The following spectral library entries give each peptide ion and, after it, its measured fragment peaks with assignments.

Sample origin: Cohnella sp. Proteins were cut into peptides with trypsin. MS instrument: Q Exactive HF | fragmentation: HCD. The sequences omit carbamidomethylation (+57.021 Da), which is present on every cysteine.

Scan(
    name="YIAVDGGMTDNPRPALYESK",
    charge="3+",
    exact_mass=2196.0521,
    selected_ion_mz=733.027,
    ions=[(129.10, 11.8, "y1-H2O"), (130.09, 4.9, "y1-NH3"), (134.99, 3.7), (136.08, 52.7, "Y immonium"), (136.09, 3.6), (143.12, 13.6, "internal-AV-CO"), (147.11, 8.4, "y1"), (171.11, 9.5, "internal-AV"), (178.05, 4.9), (185.13, 3.4, "internal-IA"), (210.03, 6.0), (230.08, 3.5, "internal-DN"), (234.15, 19.7, "y2"), (249.16, 100.0, "a2"), (277.16, 51.2, "b2"), (303.51, 22.1), (345.18, 4.4, "y3-H2O"), (348.19, 33.3, "b3"), (363.19, 3.5, "y3"), (419.27, 4.6), (526.26, 4.5, "y4"), (587.82, 4.3, "y10++"), (695.85, 3.5, "y12++"), (723.85, 3.6), (724.37, 12.4), (724.86, 8.6), (785.45, 5.5), (789.87, 3.7, "y14++"), (790.38, 7.1, "y14++ iso1"), (807.42, 5.4, "y7"), (818.39, 34.4, "y15++"), (866.90, 3.7, "y16-H2O++"), (875.91, 44.9, "y16++"), (925.44, 21.1, "y17++"), (952.45, 5.2, "y18-NH3++"), (960.96, 61.3, "y18++"), (1054.50, 3.9), (1060.57, 4.4, "y9"), (1174.61, 6.4, "y10"), (1289.65, 4.4, "y11")]
)
Conf.: 0.99

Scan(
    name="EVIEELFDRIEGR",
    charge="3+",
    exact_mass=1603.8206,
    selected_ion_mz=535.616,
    ions=[(100.91, 9.1), (101.67, 9.7), (102.06, 10.1, "a1"), (129.10, 17.9), (134.99, 16.6), (139.68, 8.9), (143.12, 9.2), (146.45, 10.3), (171.11, 15.3), (183.11, 27.3), (197.13, 11.0), (201.12, 58.2, "a2"), (213.09, 12.2), (215.14, 12.1, "internal-IE-CO"), (225.12, 8.8, "internal-IE-H2O"), (229.12, 18.6, "b2"), (231.10, 11.4), (232.14, 17.0, "y2"), (243.13, 15.0, "internal-IE"), (272.21, 9.1), (303.49, 23.7), (303.53, 86.9), (315.69, 12.2, "y5++"), (364.24, 10.8), (373.20, 8.2, "y6++"), (446.73, 29.9, "y7++"), (503.28, 23.3, "y8++"), (567.80, 55.3, "y9++"), (623.32, 27.4, "y10-H2O++"), (630.78, 9.5), (632.32, 100.0, "y10++"), (688.86, 93.7, "y11++"), (727.47, 30.2), (845.46, 19.2)]
)
Conf.: 0.99

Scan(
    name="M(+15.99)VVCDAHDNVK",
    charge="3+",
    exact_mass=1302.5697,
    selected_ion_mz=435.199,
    ions=[(100.08, 21.9), (104.05, 22.5, "M immonium"), (110.07, 26.9, "H immonium"), (127.09, 14.4), (129.10, 100.0, "y1-H2O"), (130.09, 48.4, "y1-NH3"), (136.08, 33.9), (141.10, 15.8), (147.11, 56.7, "y1"), (155.12, 18.8), (175.12, 21.4), (178.05, 16.3), (178.95, 13.3), (183.11, 13.4, "b2-CH4SO"), (205.08, 50.5), (219.12, 60.5, "a2"), (228.13, 17.3), (229.10, 17.8), (246.94, 17.8), (295.89, 28.2), (303.52, 51.9), (306.66, 21.5, "y5++"), (332.69, 16.8), (342.18, 32.4, "y6++"), (358.19, 15.4), (365.53, 14.0), (413.86, 50.6, "prec-CH4SO+++"), (426.72, 16.2), (429.52, 21.9, "prec-NH3+++"), (475.25, 17.7, "y4"), (479.71, 43.2, "y8++"), (497.71, 17.4), (503.27, 13.8), (529.24, 41.1, "y9++"), (534.73, 14.2), (612.32, 17.7, "y5"), (664.36, 42.0), (696.31, 13.2), (715.37, 42.3), (798.38, 14.9, "y7")]
)
Conf.: 0.99

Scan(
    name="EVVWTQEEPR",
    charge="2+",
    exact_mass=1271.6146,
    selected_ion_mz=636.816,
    ions=[(102.06, 9.3, "a1"), (110.07, 19.4), (120.08, 16.1), (129.10, 31.1), (130.07, 9.1), (130.09, 9.1), (136.08, 17.6), (147.11, 16.5), (159.09, 40.5, "W immonium"), (171.11, 12.3), (175.12, 15.7, "y1"), (183.11, 15.2), (186.09, 10.9), (199.18, 57.9), (201.12, 73.1, "a2"), (207.11, 12.2), (211.11, 14.5, "b2-H2O"), (227.18, 15.8), (229.12, 78.4, "b2"), (246.18, 8.2), (253.09, 9.7), (258.16, 9.8, "internal-VW-CO"), (272.17, 53.8, "y2"), (286.15, 14.8, "internal-VW"), (310.18, 10.3, "b3-H2O"), (328.19, 21.5, "b3"), (401.21, 10.3, "y3"), (464.72, 9.8, "y7-NH3++"), (473.23, 8.8, "y7++"), (514.26, 9.0, "b4"), (530.26, 16.9, "y4"), (627.81, 8.7, "prec-H2O++"), (628.33, 9.1), (658.32, 36.9, "y5"), (759.36, 100.0, "y6"), (907.47, 12.2), (945.44, 99.8, "y7"), (1044.51, 54.9, "y8"), (1045.50, 56.1), (1046.49, 17.4)]
)
Conf.: 0.99

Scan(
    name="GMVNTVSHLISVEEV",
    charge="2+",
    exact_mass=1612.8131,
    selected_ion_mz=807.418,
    ions=[(102.06, 25.0, "E immonium"), (118.09, 36.8, "y1"), (120.08, 18.2), (129.10, 16.0), (136.08, 22.6), (147.11, 26.5), (159.11, 13.0), (187.11, 23.0), (189.07, 18.0, "b2"), (213.09, 13.8), (229.12, 68.2, "y2-H2O"), (241.08, 39.3), (247.13, 14.6, "y2"), (259.09, 25.3), (358.16, 27.1, "y3-H2O"), (376.17, 13.1, "y3"), (385.13, 14.1), (403.23, 15.4), (418.14, 13.8), (436.15, 37.0), (445.19, 13.8, "internal-SVEE"), (454.16, 35.4), (480.78, 14.3), (663.39, 18.7), (939.47, 33.0, "b9"), (958.54, 59.9), (959.54, 84.4), (960.54, 100.0), (961.53, 42.7), (969.03, 14.1), (987.39, 21.5), (1011.56, 17.4), (1052.55, 45.1, "b10"), (1086.46, 20.6), (1091.56, 13.3), (1121.58, 25.2, "b11-H2O"), (1139.60, 13.5, "b11"), (1210.65, 16.4), (1220.63, 23.0), (1367.71, 13.5, "b13")]
)
Conf.: 0.99